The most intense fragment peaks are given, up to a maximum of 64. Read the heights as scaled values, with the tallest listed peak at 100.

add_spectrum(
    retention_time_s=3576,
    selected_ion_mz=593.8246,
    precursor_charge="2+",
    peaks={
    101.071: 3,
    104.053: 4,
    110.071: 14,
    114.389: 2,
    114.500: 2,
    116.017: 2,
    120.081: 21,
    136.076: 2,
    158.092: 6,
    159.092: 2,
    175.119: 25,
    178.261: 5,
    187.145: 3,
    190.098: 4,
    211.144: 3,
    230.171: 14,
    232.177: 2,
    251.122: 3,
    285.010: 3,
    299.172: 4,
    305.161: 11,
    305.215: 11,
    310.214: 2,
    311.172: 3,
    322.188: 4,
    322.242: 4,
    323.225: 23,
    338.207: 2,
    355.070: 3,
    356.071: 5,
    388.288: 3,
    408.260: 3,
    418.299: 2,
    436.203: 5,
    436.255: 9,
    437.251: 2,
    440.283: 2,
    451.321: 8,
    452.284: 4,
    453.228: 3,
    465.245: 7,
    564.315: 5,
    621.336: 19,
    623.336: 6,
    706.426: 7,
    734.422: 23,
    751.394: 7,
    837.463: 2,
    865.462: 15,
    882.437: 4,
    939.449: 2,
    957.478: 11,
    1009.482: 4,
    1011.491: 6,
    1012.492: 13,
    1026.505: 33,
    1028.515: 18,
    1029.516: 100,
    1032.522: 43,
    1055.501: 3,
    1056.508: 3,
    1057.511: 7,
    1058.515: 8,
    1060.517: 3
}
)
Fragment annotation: y1 (175.119) | y2 (322.188) | y3 (453.228) | y5 (623.336) | y6 (751.394) | b1 (436.255) | b2 (564.315) | b3 (621.336) | b4 (734.422) | b5 (865.462) | y1-NH3 (158.092) | y2-NH3 (305.161) | y3-NH3 (436.203) | a1 (408.260) | a4 (706.426) | a5 (837.463) | int(QGL) (299.172) | imm. Q (101.071) | imm. M (104.053) | imm. F (120.081) | tag ion (305.215)
Ranked matches:
1) (tmtpro)-MQGLMFR (prob. 0.99)
Cleavages seen: 6 of 6
Protein: Protein FAM136A (Fam136a, Q9CR98)
Residues: 28-34
Observed mass: 1185.635 Da

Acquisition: Organism(s): Mus musculus. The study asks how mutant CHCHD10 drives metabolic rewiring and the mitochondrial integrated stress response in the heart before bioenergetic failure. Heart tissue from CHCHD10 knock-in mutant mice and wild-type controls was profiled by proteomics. Experimental condition: material: heart. The enzyme used for digestion was trypsin. MS/MS on Orbitrap Fusion Lumos, fragmentation by HCD.